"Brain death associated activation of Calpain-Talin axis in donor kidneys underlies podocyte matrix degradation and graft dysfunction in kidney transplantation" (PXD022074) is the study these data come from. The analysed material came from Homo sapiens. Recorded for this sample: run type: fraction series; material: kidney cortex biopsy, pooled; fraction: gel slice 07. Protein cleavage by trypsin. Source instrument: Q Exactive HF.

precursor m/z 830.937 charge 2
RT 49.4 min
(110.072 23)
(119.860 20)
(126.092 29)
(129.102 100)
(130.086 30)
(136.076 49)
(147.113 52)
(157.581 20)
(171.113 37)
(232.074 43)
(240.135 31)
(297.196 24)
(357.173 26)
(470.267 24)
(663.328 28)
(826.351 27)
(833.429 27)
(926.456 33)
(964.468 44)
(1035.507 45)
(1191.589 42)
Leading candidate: (ac)-KADIGVAMGIAGSDVSK (prob. 80%)
Precursor neutral mass: 1659.859 Da
Ions assigned:
129.102 y1-18
147.113 y1
1035.507 y11
964.468 y10
1191.589 y13
171.113 b1
130.086 y1-17
663.328 y7
833.429 y9
357.173 b3
470.267 b4